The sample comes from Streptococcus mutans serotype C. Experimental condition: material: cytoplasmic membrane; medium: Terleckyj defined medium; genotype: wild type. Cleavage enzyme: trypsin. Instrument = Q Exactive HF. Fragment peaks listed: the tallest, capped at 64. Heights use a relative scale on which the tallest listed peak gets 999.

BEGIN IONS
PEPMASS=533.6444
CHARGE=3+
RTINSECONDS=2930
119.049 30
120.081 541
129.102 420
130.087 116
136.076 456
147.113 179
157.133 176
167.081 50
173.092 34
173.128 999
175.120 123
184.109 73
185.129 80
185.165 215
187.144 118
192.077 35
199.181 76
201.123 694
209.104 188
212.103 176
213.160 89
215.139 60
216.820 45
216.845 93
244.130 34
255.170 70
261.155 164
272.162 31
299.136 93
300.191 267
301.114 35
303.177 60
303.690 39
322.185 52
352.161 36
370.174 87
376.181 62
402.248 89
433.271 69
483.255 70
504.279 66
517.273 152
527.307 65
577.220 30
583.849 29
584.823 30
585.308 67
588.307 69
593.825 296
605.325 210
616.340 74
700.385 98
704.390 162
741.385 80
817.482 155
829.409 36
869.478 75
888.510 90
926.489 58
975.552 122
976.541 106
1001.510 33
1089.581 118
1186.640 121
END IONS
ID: SLVIPNSALVTKDNK
Estimated confidence: 99%
Calculated mass: 1597.9039 Da
Matched intensity: 63%
Bonds covered: 13 of 14
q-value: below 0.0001
Source protein: Efflux RND transporter periplasmic adaptor subunit (IGS65_003825, A0AAX1K4G5)
Location: 354-368
Measured neutral mass: 1597.911 Da
Explained peaks: a2 173.13, b2 201.12, y1-18 129.10, y11^2+ 593.83, b3 300.19, LV-28 internal 185.17, y5 605.33, y1 147.11, PN internal 212.10, AL-28 internal 157.13, y2 261.16, y6 704.39, y7 817.48, y9 975.55, y11 1186.64, y10 1089.58, y1-17 130.09, PNS internal 299.14, y8 888.51, LV internal 213.16, PNSA internal 370.17, AL internal 185.13, PN-28 internal 184.11, PNSAL internal 483.26, y11-17^2+ 585.31, y4 504.28, y3 376.18, y2-17 244.13, SAL internal 272.16, y11-18^2+ 584.82